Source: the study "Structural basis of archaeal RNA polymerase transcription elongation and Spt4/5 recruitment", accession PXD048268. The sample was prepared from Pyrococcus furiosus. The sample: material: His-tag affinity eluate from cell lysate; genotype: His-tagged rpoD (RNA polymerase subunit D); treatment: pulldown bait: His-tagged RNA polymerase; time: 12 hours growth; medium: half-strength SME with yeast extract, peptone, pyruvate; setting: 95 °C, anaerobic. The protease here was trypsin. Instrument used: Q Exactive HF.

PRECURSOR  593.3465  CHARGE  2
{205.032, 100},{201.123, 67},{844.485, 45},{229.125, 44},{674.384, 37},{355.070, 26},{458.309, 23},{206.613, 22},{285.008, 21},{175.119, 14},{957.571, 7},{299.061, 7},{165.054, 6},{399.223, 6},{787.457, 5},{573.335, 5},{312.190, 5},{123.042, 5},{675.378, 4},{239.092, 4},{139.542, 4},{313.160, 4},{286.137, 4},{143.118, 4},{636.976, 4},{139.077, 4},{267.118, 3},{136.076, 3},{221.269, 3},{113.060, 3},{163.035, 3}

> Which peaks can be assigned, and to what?
y1 175.119; y4 458.309; y5 573.335; y6 674.384; y8 844.485; y9 957.571; b4 399.223; a2 201.123; DGL internal 286.137

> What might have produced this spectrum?
DLLGITDGLIR (prob. 0.99)

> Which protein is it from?
Cystathionine gamma-lyase (Gamma-cystathionase) (PF1266, Q8U1E2), residues 334 to 344.